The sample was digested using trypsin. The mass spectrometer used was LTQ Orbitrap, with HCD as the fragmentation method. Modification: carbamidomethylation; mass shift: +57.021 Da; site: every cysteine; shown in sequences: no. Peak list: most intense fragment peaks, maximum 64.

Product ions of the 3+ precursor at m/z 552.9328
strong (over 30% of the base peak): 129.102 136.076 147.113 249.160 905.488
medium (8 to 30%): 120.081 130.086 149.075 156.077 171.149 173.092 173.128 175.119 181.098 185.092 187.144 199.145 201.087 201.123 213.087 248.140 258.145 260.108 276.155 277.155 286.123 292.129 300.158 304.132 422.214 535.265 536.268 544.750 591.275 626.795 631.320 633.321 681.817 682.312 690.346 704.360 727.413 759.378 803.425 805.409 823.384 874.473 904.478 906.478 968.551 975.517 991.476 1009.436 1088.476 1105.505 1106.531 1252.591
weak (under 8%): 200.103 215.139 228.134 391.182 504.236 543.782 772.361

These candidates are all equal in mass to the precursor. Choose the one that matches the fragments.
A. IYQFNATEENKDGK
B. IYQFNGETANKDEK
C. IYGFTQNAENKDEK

Answer: B, IYQFNGETANKDEK.

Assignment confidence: very high
Matched peaks: 120.081 is imm(F), 129.102 is y_1-H2O+, 130.086 is y_1-NH3+, 136.076 is imm(Y), 147.113 is y_1+, 173.092 is int(TA), 249.160 is a_2+, 258.145 is y_2-H2O+, 276.155 is y_2+, 277.155 is b_2+, 292.129 is int(YQ), 391.182 is y_3+, 535.265 is b_4-NH3+, 544.750 is y_10-NH3++, 626.795 is y_11++, 633.321 is y_5+, 681.817 is y_12-H2O++, 682.312 is b_12-H2O++, 704.360 is y_6+, 772.361 is y_13++, 805.409 is y_7+, 991.476 is y_9+, 1088.476 is y_10-NH3+, 1105.505 is y_10+, 1252.591 is y_11+